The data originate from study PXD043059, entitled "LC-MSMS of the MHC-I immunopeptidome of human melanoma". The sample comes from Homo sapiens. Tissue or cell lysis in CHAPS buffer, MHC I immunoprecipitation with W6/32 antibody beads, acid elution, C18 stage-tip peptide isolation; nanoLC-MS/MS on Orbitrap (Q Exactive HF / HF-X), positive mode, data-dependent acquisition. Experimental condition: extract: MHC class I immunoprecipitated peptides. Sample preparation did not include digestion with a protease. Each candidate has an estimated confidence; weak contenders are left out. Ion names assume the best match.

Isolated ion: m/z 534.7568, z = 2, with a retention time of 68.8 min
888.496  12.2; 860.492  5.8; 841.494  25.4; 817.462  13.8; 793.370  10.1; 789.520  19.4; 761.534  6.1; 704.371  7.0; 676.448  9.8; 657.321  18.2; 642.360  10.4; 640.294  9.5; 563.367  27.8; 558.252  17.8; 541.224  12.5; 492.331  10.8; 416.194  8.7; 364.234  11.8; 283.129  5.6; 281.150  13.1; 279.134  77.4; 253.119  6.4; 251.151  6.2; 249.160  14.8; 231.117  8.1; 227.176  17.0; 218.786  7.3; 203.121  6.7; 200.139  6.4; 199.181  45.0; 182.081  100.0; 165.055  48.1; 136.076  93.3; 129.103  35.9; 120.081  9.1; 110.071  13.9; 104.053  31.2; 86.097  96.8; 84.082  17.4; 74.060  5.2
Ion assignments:
y1	182.081
y2	281.150
b6	558.252
b7	657.321
b6-NH3	541.224
b7-NH3	640.294
ANVM internal	416.194
imm M	104.053
imm Y	136.076
Candidates:
1. VSDAANVMVY [highly likely, 90%]
Molecular formula: C46H73N11O16S
Calculated monoisotopic mass: 1067.4957 Da
Error: +3.1 ppm
Matched intensity: 34%
Bond coverage: 4 of 9
Protein: Lysine-specific demethylase 3A (KDM3A, Q9Y4C1)
Protein's organism: Homo sapiens